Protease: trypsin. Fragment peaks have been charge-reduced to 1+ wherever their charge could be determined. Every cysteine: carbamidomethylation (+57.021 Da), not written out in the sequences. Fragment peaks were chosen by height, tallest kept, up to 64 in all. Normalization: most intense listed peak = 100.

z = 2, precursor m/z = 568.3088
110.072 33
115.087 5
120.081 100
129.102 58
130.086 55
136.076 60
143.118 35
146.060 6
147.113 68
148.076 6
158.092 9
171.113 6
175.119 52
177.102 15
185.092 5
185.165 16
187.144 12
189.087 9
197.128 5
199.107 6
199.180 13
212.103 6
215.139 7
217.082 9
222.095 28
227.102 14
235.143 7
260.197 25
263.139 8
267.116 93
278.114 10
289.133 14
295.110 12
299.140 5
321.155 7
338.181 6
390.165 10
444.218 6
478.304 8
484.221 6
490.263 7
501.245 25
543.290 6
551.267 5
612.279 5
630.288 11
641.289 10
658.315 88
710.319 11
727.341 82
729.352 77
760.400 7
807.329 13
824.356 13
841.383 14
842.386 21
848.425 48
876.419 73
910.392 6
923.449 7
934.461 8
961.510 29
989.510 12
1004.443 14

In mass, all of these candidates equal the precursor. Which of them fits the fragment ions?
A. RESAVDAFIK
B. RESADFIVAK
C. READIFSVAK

A, peptide RESAVDAFIK. Matched b and y ions by option: 10 for A, 4 for B and 3 for C.

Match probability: 99%
What each peak is: 120.081 Imm-F | 658.315 b6 | 729.352 b7 | 876.419 b8 | 147.113 y1 | 129.102 y1-H2O | 130.086 y1-NH3 | 848.425 a8 | 961.510 y9-H2O | 260.197 y2 | 989.510 b9 | 641.289 b6-NH3 | 263.139 b5-H2O++ | 478.304 y4 | 490.263 y9++ | 444.218 b4 | 543.290 b5